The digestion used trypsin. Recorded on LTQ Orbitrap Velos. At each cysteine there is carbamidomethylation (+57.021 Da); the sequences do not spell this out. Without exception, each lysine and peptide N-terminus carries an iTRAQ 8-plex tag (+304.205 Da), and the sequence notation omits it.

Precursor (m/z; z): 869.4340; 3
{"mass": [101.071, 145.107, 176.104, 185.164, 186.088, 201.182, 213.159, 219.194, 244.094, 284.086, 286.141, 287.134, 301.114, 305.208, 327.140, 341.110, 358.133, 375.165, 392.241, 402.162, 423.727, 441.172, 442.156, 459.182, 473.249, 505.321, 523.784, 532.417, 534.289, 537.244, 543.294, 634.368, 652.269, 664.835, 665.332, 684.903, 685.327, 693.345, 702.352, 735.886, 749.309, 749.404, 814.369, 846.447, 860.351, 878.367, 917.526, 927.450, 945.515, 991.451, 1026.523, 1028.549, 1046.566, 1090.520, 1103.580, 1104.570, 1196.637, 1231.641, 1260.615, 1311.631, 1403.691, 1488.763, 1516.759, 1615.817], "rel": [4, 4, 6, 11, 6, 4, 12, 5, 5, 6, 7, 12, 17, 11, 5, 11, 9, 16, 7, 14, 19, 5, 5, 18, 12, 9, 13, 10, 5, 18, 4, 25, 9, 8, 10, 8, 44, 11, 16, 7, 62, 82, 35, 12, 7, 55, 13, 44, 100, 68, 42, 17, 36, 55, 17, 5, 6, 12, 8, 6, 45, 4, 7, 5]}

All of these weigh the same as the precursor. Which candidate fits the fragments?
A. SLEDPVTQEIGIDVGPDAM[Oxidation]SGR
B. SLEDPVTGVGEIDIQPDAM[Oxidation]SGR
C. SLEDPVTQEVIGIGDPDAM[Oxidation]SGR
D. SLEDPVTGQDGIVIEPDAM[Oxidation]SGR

Choose D, SLEDPVTGQDGIVIEPDAM[Oxidation]SGR. Count the b and y ions that match: 10 for A, 11 for B, 10 for C and 19 for D.

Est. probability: 0.99
Peak assignments:
- 101.071: immonium Q
- 185.164: int. IV-CO
- 186.088: int. GQ
- 213.159: int. IV
- 244.094: int. QD
- 286.141: int. DGI
- 287.134: int. TGQ
- 301.114: int. GQD
- 358.133: int. GQDG
- 375.165: y7++
- 392.241: b1
- 402.162: int. TGQD
- 505.321: b2
- 537.244: y5
- 634.368: b3
- 652.269: y6
- 685.327: y7-CH4SO
- 749.404: b4
- 814.369: y8-CH4SO
- 846.447: b5
- 860.351: y8-H2O
- 878.367: y8
- 917.526: a6
- 927.450: y9-CH4SO
- 945.515: b6
- 991.451: y9
- 1026.523: y10-CH4SO
- 1028.549: b7-H2O
- 1046.566: b7
- 1090.520: y10
- 1103.580: b8
- 1231.641: b9
- 1260.615: y12
- 1403.691: b11
- 1516.759: b12
- 1615.817: b13